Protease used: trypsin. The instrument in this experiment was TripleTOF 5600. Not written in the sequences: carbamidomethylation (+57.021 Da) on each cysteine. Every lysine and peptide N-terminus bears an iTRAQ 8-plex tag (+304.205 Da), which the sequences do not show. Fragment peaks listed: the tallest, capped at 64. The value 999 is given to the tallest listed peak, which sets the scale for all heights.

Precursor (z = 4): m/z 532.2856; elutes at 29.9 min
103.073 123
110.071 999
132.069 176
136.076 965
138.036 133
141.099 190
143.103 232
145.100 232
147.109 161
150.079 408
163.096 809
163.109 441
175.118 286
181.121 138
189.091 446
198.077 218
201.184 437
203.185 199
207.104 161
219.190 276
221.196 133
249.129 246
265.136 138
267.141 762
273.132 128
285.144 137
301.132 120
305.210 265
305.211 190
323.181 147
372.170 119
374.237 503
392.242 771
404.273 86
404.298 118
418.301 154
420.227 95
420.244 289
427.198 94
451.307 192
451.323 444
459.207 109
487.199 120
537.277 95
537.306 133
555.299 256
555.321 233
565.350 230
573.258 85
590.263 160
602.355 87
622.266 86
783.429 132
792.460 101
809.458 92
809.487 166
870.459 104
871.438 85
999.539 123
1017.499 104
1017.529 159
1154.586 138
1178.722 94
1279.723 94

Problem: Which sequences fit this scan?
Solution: SYLDSFHYPFNK
Certainty: near certain, 99%

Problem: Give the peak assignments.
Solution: 451.323 is y1+ | 809.487 is y4+ | 392.242 is b1+ | 555.299 is b2+ | 783.429 is b4+ | 870.459 is b5+ | 1017.529 is b6+ | 1154.586 is b7+ | 792.460 is y4-NH3+ | 537.306 is b2-H2O+ | 372.170 is int. SFH | 487.199 is int. DSFH | 110.071 is immonium H | 136.076 is immonium Y

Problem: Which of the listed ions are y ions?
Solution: y1 and y4.